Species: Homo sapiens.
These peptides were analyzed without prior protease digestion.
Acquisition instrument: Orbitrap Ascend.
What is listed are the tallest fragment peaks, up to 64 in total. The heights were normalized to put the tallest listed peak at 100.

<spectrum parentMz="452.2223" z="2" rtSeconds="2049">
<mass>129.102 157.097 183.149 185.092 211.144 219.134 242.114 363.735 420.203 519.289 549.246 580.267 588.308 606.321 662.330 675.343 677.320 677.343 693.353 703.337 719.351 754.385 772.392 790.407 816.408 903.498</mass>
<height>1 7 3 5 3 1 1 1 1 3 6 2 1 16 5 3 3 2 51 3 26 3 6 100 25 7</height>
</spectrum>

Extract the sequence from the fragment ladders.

Since the precursor at m/z 452.2223 has charge 2+, its neutral mass is 902.430 Da.

The y ions, taken from the C-terminus, build up from water plus a proton (19.018):
y 420.203: +401.185 = a gap (residues unknown)
y 549.246: +129.043 = E
y 662.330: +113.084 = L/I
y 719.351: +57.021 = G
y 816.408: +97.057 = P
Remainder from the last y ion to MH+: 87.03 = S

For the b series, read from the N-terminus and start from a proton (1.007):
b2 185.092: +184.085 = tentatively P + S, order unknown
b3 242.114: +57.022 = G
b 754.385: +512.271 = a gap (residues unknown)
From the final b ion to the whole peptide (MH+ minus water): 131.04 = M

Given the precursor mass, the b ion at 754.385 and the y ion at 420.203 break bonds that are 270.14 apart: tentatively N + R, order unknown

The steps fix SPGLE(270.14 Da)M, where a mass stands for residues that they leave open. L = Leu or Ile.

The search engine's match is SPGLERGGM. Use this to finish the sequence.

270.14 = RGG (calculated 270.144)
The peptide's calculated mass is 902.428 Da.

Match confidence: 99%
Annotation: 157.097 a2, 185.092 b2, 242.114 b3, 420.203 y4, 549.246 y5, 662.330 y6, 719.351 y7, 754.385 b8, 816.408 y8